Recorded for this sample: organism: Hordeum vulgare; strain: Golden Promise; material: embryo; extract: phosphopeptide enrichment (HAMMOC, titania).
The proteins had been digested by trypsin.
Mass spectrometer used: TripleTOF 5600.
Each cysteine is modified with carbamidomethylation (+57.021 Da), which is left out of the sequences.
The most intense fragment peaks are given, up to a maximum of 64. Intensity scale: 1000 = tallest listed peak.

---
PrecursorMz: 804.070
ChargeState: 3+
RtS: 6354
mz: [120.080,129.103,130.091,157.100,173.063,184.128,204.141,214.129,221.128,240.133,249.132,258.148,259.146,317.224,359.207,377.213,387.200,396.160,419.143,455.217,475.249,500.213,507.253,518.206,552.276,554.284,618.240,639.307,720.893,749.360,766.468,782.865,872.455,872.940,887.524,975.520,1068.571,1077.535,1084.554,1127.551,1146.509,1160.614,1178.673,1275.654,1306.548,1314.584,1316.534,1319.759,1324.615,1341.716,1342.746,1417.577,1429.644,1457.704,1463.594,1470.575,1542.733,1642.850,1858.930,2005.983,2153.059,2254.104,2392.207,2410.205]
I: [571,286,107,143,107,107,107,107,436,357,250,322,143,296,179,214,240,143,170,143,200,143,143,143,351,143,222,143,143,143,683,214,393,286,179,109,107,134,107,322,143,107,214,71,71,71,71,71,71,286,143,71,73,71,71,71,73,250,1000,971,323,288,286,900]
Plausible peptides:
  GVTFFDTSDVYGPHTNEILLGK: 99%
Molecular formula: C110H164N26O35 | Calculated mass: 2409.1852 Da | Stretches of unproven order: G1-V2, S8-D9, G12-H14, T15-L19, L20-K22
Fragment assignments: y17 = 1858.93 | y18 = 2005.98 | parent = 2410.21 | imm(F) = 120.08 | y16²⁺ = 872.46 | b3-H2O = 240.13 | b5 = 552.28 | y19 = 2153.06 | b3 = 258.15 | y20²⁺ = 1127.55 | y3 = 317.22 | y20 = 2254.10 | y12 = 1341.72 | a2 = 129.10 | y15 = 1642.85 | b4-H2O = 387.20 | y11 = 1178.67 | y8 = 887.52 | int(DTSD) = 419.14 | b2 = 157.10 | y13²⁺ = 720.89